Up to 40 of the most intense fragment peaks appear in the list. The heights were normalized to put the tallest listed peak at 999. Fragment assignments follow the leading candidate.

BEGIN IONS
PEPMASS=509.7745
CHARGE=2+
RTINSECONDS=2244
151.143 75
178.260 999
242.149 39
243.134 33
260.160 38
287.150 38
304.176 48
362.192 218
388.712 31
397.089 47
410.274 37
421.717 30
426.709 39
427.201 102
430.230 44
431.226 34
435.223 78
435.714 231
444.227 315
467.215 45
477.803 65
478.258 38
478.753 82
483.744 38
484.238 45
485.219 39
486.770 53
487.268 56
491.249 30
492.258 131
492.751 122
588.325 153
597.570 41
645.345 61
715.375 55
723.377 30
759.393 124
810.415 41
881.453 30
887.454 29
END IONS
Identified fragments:
y2-H2O: 242.149
y2-NH3: 243.134
y2: 260.160
b2-NH3: 287.150
b2: 304.176
y4: 431.226
b8-H2O(2+): 435.223
b8-NH3(2+): 435.714
b8(2+): 444.227
b5: 588.325
b6: 645.345
y7: 715.375
b7: 759.393
b8: 887.454
Matches: {"FRNGLGNQL": "near certain"}
PTMs: none
Chemical formula: C44H71N15O13
Calculated mass: 1017.5356 Da
Precursor mass error: -1.1 ppm
Bond coverage: 5 of 8
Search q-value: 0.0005
Source protein: Threonylcarbamoyladenosine tRNA methylthiotransferase (CDKAL1, Q5VV42)
Species: Homo sapiens
Observed mass: 1017.534 Da
Residues whose order the peaks leave open: F1-R2, N3-L5

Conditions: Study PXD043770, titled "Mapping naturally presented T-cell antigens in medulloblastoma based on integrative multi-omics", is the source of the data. Biological source: Homo sapiens. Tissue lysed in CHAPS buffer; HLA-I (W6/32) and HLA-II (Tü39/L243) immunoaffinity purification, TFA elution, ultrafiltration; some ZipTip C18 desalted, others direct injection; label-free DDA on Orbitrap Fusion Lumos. Sample details: material: brain tumor tissue; clinical group: medulloblastoma; extract: HLA class I immunoprecipitation (W6/32). Keep in mind that nobody digested this sample with a protease before measuring it. Note that the data were acquired on Orbitrap Fusion Lumos with CID fragmentation.